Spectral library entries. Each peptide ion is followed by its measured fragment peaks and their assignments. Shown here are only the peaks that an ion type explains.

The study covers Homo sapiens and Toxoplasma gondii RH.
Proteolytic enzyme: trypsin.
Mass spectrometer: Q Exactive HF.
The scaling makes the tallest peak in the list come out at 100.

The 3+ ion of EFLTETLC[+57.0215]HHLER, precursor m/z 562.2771
120.081(17) = immonium F
175.120(18) = y1
249.124(17) = a2
417.247(13) = y3
426.207(15) = y6 2+
482.745(14) = y7 2+
533.272(27) = y8 2+
554.308(45) = y4
588.786(23) = y9-H2O 2+
597.791(24) = y9 2+
648.316(30) = y10 2+
691.363(58) = y5
851.394(100) = y6
964.483(22) = y7
1065.530(55) = y8
Certainty: 0.99

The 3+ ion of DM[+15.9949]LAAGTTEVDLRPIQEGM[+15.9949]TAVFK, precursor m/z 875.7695
120.081(6) = immonium F
129.103(5) = y1-H2O
147.113(5) = y1
263.071(52) = b2
294.182(18) = y2
312.156(6) = b3-CH4SO
332.164(5) = int M[+15.9949]LA
348.159(5) = a3
376.153(45) = b3
393.250(7) = y3
447.194(18) = b4
454.227(6) = b5-CH4SO
464.286(7) = y4
511.254(5) = b6-CH4SO
658.297(6) = b7-H2O
676.310(9) = b7
721.414(21) = y13-CH4SO 2+
753.411(24) = y13 2+
769.384(9) = y7
860.445(17) = y15 2+
975.494(30) = y17 2+
1022.538(82) = y19-CH4SO 2+
1026.491(15) = y9
1054.526(54) = y19 2+
1058.053(75) = y20-CH4SO 2+
1090.057(100) = y20 2+
1093.579(56) = y21-CH4SO 2+
1125.577(74) = y21 2+
1236.609(32) = y11
Certainty: 0.99